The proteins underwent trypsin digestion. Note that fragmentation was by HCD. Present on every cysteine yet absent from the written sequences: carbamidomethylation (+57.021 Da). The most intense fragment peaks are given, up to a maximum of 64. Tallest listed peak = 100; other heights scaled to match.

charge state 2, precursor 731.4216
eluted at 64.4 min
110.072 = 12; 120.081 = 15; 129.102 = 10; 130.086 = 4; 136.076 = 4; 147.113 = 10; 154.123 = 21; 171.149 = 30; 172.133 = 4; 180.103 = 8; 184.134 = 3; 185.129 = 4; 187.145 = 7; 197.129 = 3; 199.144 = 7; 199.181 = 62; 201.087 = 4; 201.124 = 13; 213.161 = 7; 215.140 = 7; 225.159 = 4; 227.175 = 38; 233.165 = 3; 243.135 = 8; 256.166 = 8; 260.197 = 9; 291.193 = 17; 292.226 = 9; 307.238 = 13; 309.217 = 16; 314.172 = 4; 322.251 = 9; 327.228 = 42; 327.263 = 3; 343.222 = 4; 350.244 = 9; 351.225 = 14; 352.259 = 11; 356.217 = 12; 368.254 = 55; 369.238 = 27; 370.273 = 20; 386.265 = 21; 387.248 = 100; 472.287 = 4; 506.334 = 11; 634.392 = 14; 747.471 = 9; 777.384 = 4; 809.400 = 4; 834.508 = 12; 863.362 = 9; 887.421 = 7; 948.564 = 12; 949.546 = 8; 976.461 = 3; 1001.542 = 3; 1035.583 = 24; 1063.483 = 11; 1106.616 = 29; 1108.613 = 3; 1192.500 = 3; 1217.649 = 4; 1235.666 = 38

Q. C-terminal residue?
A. The residue is lysine (K).

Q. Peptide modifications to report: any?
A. The answer is no.

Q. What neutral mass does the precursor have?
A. Applying (m/z − 1.00728) × 2 yields 1460.829 Da.

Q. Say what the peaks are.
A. 147.113 = y1 +K | 260.197 = y2 +I | 506.334 = y4 +FV | 634.392 = y5 +Q | 747.471 = y6 +I | 834.508 = y7 +S | 1035.583 = y9 +SN | 1106.616 = y10 +A | 1235.666 = y11 +E | 227.175 = b2 +IL | 356.217 = b3 +E | 129.102 = y1-H2O | 130.086 = y1-NH3 | 1217.649 = y11-H2O | 199.181 = a2 | 314.172 = internal-LEA | 120.081 = immonium F

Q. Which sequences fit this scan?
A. ILEASNSIQFVIK [99%]

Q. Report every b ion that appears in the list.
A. b2 and b3.

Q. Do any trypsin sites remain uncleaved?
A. No missed sites.